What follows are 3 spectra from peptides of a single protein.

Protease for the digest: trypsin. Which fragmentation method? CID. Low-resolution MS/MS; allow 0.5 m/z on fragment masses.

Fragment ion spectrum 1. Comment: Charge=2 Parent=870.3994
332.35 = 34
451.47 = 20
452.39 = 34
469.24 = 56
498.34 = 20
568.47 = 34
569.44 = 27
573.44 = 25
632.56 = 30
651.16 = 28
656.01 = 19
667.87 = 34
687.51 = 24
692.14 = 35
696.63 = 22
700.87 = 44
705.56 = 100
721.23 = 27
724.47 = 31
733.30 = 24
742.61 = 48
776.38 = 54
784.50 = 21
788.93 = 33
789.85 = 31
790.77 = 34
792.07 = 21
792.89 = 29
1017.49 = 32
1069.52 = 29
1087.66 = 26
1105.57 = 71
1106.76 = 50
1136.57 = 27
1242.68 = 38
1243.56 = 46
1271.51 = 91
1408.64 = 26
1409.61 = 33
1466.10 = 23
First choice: SDHSAHNQSAHVHGAGK (prob. 99%)
Peak identities:
332.35 = 34 = y4
451.47 = 20 = y5-H2O
452.39 = 34 = none
469.24 = 56 = y5
498.34 = 20 = b5
568.47 = 34 = y6
569.44 = 27 = none
573.44 = 25 = none
632.56 = 30 = none
651.16 = 28 = none
656.01 = 19 = none
667.87 = 34 = none
687.51 = 24 = y7-H2O
692.14 = 35 = none
696.63 = 22 = none
700.87 = 44 = y14 2+
705.56 = 100 = y7
721.23 = 27 = a7
724.47 = 31 = none
733.30 = 24 = b14 2+
742.61 = 48 = none
776.38 = 54 = y8
784.50 = 21 = none
788.93 = 33 = none
789.85 = 31 = none
790.77 = 34 = none
792.07 = 21 = none
792.89 = 29 = none
1017.49 = 32 = b10-H2O
1069.52 = 29 = none
1087.66 = 26 = y11-H2O
1105.57 = 71 = y11
1106.76 = 50 = y11 13C
1136.57 = 27 = none
1242.68 = 38 = y12
1243.56 = 46 = none
1271.51 = 91 = b12
1408.64 = 26 = b13
1409.61 = 33 = none
1466.10 = 23 = none

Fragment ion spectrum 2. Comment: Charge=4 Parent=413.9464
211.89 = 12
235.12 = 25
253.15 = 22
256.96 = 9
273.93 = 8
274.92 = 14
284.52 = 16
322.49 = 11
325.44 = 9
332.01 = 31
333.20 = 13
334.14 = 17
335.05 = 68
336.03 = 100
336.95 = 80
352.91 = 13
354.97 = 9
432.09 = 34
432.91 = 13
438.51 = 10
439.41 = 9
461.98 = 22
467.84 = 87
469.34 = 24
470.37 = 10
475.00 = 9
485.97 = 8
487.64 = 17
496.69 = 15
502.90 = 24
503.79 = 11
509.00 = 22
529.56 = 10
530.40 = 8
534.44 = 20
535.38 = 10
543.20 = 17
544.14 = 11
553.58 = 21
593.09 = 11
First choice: DHSAHNQSAHVHGAGK (prob. 99%)
Peak identities:
211.89 = 12 = none
235.12 = 25 = b2-H2O or y5 2+
253.15 = 22 = b2
256.96 = 9 = none
273.93 = 8 = none
274.92 = 14 = none
284.52 = 16 = none
322.49 = 11 = none
325.44 = 9 = none
332.01 = 31 = y4
333.20 = 13 = none
334.14 = 17 = none
335.05 = 68 = none
336.03 = 100 = none
336.95 = 80 = none
352.91 = 13 = none
354.97 = 9 = none
432.09 = 34 = y9 2+
432.91 = 13 = none
438.51 = 10 = none
439.41 = 9 = none
461.98 = 22 = none
467.84 = 87 = y14 3+
469.34 = 24 = y5
470.37 = 10 = y5 13C
475.00 = 9 = b9 2+
485.97 = 8 = none
487.64 = 17 = none
496.69 = 15 = none
502.90 = 24 = none
503.79 = 11 = none
509.00 = 22 = none
529.56 = 10 = none
530.40 = 8 = none
534.44 = 20 = none
535.38 = 10 = none
543.20 = 17 = b10 2+
544.14 = 11 = none
553.58 = 21 = y11 2+
593.09 = 11 = none

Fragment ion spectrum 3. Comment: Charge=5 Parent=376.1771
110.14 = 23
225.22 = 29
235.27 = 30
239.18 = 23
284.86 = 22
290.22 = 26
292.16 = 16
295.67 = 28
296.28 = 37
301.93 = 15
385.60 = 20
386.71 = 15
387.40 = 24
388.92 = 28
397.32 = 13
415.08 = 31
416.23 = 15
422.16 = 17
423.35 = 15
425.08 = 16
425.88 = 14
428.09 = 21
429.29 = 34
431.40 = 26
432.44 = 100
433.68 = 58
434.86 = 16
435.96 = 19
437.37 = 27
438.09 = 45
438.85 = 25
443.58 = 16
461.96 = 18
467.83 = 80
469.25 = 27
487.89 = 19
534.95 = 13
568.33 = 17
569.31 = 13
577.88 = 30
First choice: HSDHSAHNQSAHVHGAGK (prob. 99%)
Peak identities:
110.14 = 23 = imm H
225.22 = 29 = b2
235.27 = 30 = y5 2+
239.18 = 23 = b4 2+
284.86 = 22 = y6 2+
290.22 = 26 = none
292.16 = 16 = none
295.67 = 28 = none
296.28 = 37 = none
301.93 = 15 = none
385.60 = 20 = none
386.71 = 15 = none
387.40 = 24 = none
388.92 = 28 = y8 2+
397.32 = 13 = none
415.08 = 31 = y12 3+
416.23 = 15 = none
422.16 = 17 = none
423.35 = 15 = none
425.08 = 16 = none
425.88 = 14 = none
428.09 = 21 = none
429.29 = 34 = none
431.40 = 26 = none
432.44 = 100 = y9 2+
433.68 = 58 = none
434.86 = 16 = none
435.96 = 19 = none
437.37 = 27 = none
438.09 = 45 = none
438.85 = 25 = none
443.58 = 16 = none
461.96 = 18 = none
467.83 = 80 = y14 3+
469.25 = 27 = y5
487.89 = 19 = none
534.95 = 13 = none
568.33 = 17 = y6
569.31 = 13 = none
577.88 = 30 = b11-H2O 2+ or b17 3+

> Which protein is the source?
DUF2796 domain-containing protein (Bd1110, Q6MNX0, Bdellovibrio bacteriovorus).

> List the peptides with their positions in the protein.
HSDHSAHNQSAHVHGAGK (14-31), SDHSAHNQSAHVHGAGK (15-31), DHSAHNQSAHVHGAGK (16-31).

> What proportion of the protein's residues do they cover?
11% coverage, from 18 of 165 residues.